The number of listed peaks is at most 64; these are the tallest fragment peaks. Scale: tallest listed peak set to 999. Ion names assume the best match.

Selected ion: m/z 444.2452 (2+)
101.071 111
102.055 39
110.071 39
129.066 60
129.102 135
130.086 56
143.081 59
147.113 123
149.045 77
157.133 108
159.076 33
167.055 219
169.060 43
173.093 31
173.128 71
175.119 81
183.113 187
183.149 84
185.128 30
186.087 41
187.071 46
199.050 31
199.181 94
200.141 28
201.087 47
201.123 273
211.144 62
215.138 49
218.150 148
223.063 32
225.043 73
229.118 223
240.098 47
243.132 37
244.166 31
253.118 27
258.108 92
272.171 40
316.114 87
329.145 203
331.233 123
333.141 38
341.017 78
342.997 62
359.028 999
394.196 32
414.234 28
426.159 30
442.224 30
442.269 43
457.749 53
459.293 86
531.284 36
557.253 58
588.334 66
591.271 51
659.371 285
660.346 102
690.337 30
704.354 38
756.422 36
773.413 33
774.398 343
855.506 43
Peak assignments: 774.398 is y7, 659.371 is y6, 201.123 is a2, 229.118 is b2, 329.145 is int(AEQ), 218.150 is y2, 129.102 is y1-H2O, 147.113 is y1, 331.233 is y3, 101.071 is imm Q, 316.114 is int(DAE), 459.293 is y4, 588.334 is y5, 557.253 is b5, 130.086 is y1-NH3, 442.269 is y4-NH3, 102.055 is imm E, 200.141 is y2-H2O
Possible identities:
#1 LDAEQIAK (99%)
Chemical formula: C38H66N10O14; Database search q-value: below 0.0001; From protein: Eukaryotic translation initiation factor 3 subunit A (eIF3a, Q9VN25); Measured neutral mass: 886.476 Da

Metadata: Taxonomy: Drosophila melanogaster. Proteins were proteolysed with trypsin. Spectra were recorded on Q Exactive using HCD fragmentation.